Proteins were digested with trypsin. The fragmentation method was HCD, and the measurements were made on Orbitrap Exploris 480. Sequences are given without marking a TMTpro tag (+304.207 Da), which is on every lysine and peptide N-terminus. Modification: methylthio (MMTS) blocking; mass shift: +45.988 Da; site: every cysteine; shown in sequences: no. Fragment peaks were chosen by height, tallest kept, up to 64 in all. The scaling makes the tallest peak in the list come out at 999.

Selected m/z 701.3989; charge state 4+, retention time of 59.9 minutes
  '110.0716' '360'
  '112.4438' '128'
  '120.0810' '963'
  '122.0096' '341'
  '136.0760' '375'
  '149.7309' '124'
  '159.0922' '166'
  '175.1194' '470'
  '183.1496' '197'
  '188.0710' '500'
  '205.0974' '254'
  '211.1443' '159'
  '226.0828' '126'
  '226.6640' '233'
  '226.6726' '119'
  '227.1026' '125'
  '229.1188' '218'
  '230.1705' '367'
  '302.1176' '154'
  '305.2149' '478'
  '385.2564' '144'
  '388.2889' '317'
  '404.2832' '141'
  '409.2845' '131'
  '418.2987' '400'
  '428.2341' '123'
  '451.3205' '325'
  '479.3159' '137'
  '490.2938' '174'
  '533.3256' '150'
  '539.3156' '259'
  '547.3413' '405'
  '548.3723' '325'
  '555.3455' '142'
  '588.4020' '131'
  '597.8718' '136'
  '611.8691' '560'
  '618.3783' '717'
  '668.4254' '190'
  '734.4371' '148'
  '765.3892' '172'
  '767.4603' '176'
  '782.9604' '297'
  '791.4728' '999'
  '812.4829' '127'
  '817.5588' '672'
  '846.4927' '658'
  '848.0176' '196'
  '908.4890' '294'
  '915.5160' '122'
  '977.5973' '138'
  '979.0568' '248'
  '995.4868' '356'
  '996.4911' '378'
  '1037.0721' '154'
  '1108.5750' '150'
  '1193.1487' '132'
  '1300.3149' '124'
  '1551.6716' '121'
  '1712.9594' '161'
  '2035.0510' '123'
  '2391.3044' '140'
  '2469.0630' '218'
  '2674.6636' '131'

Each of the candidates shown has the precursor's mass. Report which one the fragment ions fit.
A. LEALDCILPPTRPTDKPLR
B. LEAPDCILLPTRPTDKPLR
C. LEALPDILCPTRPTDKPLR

Best fit: A
Series b and y, matched ions: 14 for A, 9 for B and 8 for C.

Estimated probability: 0.99
Fragment assignments: y_11++ (791.47) | b_3+ (618.38) | y_4+ (817.56) | b_5+ (846.49) | intact tag (305.21) | y_1+ (175.12) | b_2+ (547.34) | b_1+ (418.30) | b_6+ M+1 (996.49) | b_6+ (995.49) | y_11-NH3++ (782.96) | y_14++ (979.06) | y_12++ (848.02) | b_7+ (1108.58) | y_10-NH3++ (734.44) | y_3+ (385.26) | y_18++ (1193.15) | y_4++ (409.28)